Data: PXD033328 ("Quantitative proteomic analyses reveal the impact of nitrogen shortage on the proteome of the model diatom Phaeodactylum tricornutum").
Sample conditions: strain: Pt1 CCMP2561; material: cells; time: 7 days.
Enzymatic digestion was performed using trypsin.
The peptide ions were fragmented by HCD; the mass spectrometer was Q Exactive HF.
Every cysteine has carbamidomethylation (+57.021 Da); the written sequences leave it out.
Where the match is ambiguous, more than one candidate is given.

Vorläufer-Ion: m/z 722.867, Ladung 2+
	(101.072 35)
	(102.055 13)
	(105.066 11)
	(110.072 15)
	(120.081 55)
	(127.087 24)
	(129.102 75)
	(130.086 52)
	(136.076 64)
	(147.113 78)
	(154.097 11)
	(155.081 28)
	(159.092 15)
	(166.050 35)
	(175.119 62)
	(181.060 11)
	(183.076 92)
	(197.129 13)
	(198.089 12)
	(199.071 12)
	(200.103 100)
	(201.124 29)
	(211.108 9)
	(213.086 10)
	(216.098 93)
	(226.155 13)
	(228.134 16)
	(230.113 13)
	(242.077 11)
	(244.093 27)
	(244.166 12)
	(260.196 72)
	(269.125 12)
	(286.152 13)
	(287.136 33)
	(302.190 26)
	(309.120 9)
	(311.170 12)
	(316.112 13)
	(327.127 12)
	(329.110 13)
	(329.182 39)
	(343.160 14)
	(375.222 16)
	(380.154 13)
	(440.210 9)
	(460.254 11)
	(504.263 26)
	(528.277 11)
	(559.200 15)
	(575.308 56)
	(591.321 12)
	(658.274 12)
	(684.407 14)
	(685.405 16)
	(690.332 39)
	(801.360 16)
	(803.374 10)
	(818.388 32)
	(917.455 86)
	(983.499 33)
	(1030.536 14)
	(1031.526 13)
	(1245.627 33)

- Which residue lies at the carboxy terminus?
  The residue is lysine (K).

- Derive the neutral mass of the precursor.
  1443.719 Da, the result of (m/z minus 1.00728) times 2.

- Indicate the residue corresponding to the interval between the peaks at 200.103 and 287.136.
  Peak-to-peak difference 87.033; matches serine (S), residue mass 87.032.

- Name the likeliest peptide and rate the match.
  AQSQIVQDAEDIK
Conf.: almost certain, 99%

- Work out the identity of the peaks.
  200.103 b2, 216.098 internal-QS, 183.076 b2-NH3, 917.455 y8, 147.113 y1, 129.102 y1-H2O, 260.196 y2, 575.308 y5, 130.086 y1-NH3, 690.332 y6, 329.182 internal-SQI, 101.072 immonium Q, 287.136 b3, 1245.627 y11, 818.388 y7, 244.093 internal-QD, 504.263 y4, 228.134 internal-VQ, 801.360 y7-NH3, 375.222 y3, 1030.536 y9, 343.160 internal-VQD, 316.112 internal-DAE, 102.055 immonium E, 198.089 internal-QS-H2O, 311.170 internal-SQI-H2O, 269.125 b3-H2O, 528.277 b5

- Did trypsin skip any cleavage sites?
  Zero.

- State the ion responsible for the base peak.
  Identity of m/z 200.103: b2 - the first 2 residues (AQ), charge 1+.

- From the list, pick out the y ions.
  y1, y2, y3, y4, y5, y6, y7, y8, y9 and y11.

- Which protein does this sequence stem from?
  ATP synthase subunit b (PHATR_43841, B5Y4I1), residues 217 to 229.